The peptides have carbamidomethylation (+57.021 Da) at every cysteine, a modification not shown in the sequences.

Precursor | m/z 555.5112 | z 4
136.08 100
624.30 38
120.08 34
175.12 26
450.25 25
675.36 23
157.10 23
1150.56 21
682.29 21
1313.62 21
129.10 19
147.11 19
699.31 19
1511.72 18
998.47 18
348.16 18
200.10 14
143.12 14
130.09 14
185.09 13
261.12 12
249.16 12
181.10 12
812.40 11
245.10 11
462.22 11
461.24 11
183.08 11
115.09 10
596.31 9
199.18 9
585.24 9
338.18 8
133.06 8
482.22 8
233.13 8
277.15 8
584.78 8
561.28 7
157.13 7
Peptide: NPPALDPSMQVYQQGSSLTEG
Certainty: tentative
Assignments: 1150.56 = b(11)+ | 1313.62 = b(12)+ +Y | 136.08 = imm Y

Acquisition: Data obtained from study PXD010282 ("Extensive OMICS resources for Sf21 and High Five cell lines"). Species in the dataset: Spodoptera frugiperda and Trichoplusia ni. Sample details: strain: Sf21; material: cells; extract: tryptic peptides, high pH reversed-phase prefractionated; method: MaxQuant Andromeda peak list, HCD FTMS. Digested with trypsin. Note that fragments of known charge are reported as if singly charged.